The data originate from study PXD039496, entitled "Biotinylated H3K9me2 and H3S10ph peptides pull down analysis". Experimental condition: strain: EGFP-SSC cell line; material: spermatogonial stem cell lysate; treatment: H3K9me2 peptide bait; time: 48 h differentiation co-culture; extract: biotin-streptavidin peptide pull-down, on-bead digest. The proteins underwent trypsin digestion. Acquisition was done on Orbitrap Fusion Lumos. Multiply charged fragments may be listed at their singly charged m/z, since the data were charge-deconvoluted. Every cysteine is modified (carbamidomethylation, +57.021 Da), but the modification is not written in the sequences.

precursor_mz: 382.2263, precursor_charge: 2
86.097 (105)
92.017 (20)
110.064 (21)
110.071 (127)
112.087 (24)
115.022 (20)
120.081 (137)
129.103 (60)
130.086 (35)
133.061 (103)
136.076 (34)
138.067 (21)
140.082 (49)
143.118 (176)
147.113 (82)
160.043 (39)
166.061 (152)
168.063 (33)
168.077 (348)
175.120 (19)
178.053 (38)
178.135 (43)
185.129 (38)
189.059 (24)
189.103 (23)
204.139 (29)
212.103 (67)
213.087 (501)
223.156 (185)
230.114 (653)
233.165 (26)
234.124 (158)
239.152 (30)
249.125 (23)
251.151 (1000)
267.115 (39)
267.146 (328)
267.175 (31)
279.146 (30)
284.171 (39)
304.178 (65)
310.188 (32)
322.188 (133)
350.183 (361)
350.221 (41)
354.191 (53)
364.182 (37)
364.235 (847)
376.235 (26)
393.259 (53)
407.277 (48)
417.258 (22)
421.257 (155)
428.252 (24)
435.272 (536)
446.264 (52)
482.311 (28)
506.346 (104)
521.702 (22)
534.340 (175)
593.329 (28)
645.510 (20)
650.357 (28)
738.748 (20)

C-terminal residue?
N, asparagine.

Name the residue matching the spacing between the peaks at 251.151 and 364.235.
Gap 113.084: leucine or isoleucine (L/I), residue mass 113.084.

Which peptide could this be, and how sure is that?
  LHLAVPN (near certain, 99%)

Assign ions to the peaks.
y1 at 133.061, y2 at 230.114, y6 at 650.357, b2 at 251.151, b3 at 364.235, b4 at 435.272, b5 at 534.340, y2-H2O at 212.103, y2-NH3 at 213.087, b4-H2O at 417.258, a2 at 223.156, a4 at 407.277, a5 at 506.346, int(LA) at 185.129, int(HLA) at 322.188, int(HLAV) at 421.257, imm. L/I at 86.097, imm. H at 110.071